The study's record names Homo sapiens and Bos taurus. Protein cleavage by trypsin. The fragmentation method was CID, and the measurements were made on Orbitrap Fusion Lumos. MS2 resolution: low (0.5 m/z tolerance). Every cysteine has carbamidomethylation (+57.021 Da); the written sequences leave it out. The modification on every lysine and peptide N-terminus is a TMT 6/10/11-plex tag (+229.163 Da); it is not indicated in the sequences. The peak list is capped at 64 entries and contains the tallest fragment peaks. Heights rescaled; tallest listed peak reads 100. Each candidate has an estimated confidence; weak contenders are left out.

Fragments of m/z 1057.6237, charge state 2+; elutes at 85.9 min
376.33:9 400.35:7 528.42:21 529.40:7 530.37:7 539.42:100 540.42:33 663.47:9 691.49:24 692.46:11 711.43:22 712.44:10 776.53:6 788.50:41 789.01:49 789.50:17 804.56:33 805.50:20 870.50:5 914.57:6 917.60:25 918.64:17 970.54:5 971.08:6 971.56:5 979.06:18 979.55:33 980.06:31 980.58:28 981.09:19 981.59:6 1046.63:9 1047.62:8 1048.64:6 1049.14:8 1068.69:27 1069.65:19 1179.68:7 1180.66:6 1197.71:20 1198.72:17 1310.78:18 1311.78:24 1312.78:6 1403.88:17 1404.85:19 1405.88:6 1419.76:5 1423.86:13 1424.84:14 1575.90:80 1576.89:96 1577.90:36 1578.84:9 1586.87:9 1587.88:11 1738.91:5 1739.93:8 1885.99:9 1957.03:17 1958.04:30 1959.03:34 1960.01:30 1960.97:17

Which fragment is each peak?
376.33 y1+ | 400.35 b2+ | 528.42 b3+ | 529.40 b3+ iso1 | 539.42 y2+ | 540.42 y2+ iso1 | 663.47 a4+ | 691.49 b4+ | 692.46 b4+ iso1 | 711.43 y4+ | 712.44 y4+ iso1 | 776.53 a5+ | 788.50 b10++ | 804.56 b5+ | 805.50 b5+ iso1 | 914.57 y11++ | 917.60 b6+ | 918.64 b6+ iso1 | 1046.63 b7+ | 1047.62 b7+ iso1 | 1068.69 y5+ | 1069.65 y5+ iso1 | 1179.68 y6-H2O+ | 1197.71 y6+ | 1198.72 y6+ iso1 | 1310.78 y7+ | 1403.88 b8+ | 1423.86 y8+ | 1424.84 y8+ iso1 | 1575.90 b10+ | 1576.89 b10+ iso1 | 1586.87 y9+ | 1738.91 b11+

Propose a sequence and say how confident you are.
GLQYLLEKGDYK
Assignment confidence: secure, 99%
Also possible: none in contention

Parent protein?
Beta-crystallin B2 (CRYBB2, P43320, Homo sapiens), residues 161 to 172 (other genes whose proteins hold it: 1).

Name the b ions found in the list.
b2, b3, b4, b5, b6, b7, b8, b10 and b11.

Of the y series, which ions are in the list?
y1, y2, y4, y5, y6, y7, y8, y9 and y11.